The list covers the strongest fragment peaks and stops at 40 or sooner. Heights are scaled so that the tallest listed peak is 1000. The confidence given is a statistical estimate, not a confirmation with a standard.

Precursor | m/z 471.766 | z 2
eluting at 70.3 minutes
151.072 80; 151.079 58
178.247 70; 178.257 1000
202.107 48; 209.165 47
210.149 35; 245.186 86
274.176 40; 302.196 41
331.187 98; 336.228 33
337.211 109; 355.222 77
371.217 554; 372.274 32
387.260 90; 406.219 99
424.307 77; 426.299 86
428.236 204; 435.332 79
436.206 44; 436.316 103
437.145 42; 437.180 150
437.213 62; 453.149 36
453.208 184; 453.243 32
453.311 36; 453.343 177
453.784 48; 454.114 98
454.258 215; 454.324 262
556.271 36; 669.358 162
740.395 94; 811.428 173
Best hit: GLQQELAAL
Probability correct: 85%
Runners-up: anything else - 15%
Modifications: none
Calculated mass: 941.5182 Da
Explained intensity: 12%
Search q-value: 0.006
Protein: SUN domain-containing protein 2 (SUN2, Q9UH99)
Protein positions: 420-428
Species: Homo sapiens
Precursor neutral mass: 941.517 Da
Order not shown by the fragments: G1-E5
Ion assignments: 274.176 is y3, 387.260 is y4, 556.271 is b5, 669.358 is b6, 740.395 is b7, 811.428 is b8

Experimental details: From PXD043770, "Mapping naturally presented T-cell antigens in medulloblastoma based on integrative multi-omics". Sample species: Homo sapiens. Sample conditions: material: brain tumor tissue; clinical group: medulloblastoma; extract: HLA class I immunoprecipitation (W6/32). Digestion: none; peptides measured without protease treatment. How were the spectra acquired? On Orbitrap Fusion Lumos, using CID.